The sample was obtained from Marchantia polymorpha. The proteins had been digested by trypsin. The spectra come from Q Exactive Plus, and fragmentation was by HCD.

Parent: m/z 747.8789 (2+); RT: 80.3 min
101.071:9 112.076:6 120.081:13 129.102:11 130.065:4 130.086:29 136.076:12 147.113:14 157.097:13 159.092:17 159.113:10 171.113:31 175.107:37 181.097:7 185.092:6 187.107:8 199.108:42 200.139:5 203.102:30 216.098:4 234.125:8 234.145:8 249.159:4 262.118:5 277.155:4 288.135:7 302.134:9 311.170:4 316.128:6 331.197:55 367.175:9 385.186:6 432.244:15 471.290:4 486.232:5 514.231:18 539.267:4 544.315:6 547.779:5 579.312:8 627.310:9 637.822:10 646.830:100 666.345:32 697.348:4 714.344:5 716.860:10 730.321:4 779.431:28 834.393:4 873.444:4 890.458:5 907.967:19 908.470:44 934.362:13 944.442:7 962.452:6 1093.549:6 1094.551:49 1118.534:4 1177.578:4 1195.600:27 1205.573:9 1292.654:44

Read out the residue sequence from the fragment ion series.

The 2+ precursor at m/z 747.8789 corresponds to a neutral mass of 1493.743 Da.

y series | from C-terminus | start H2O + H+ (19.018):
y1 147.113: +128.095 = K
y2 234.145: +87.032 = S
y3 331.197: +97.052 = P
y4 432.244: +101.047 = T
y5 579.312: +147.068 = F
y6 666.345: +87.033 = S
y7 779.431: +113.086 = L/I
y8 908.470: +129.039 = E
y9 1094.551: +186.081 = W
y10 1195.600: +101.049 = T
y11 1292.654: +97.054 = P
The whole peptide (MH+) lies 202.10 above the last y ion, matching maybe A + M, or T + T; order not shown

Sequence with mass gaps: <202.10>PTWELSFTPSK. L stands for leucine or isoleucine, which have the same mass.

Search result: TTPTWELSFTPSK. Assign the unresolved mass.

Gap 202.10 -> TT (202.095)
Total: 1493.740 Da calculated, 1493.743 Da from the precursor.

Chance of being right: 99%
Fragment ions:
y11++	646.83
y3	331.20
y9	1094.55
y11	1292.65
y8	908.47
int TP	199.11
a2	175.11
y6	666.35
int TP-CO	171.11
b2	203.10
y1-NH3	130.09
y7	779.43
y10	1195.60
int PTWE	514.23
W immonium	159.09
y4	432.24
y1	147.11
F immonium	120.08
y1-H2O	129.10
y11-H2O++	637.82
int PTWEL	627.31
int PTW-H2O	367.18
y5	579.31
y2	234.15
int TP-H2O	181.10
int TW	288.14
int WE	316.13
b2-H2O	185.09
int PTW	385.19
y9++	547.78
int TPTW	486.23
int PTWELS	714.34
y8-H2O	890.46
y9-NH3++	539.27
y12++	697.35
y10-H2O	1177.58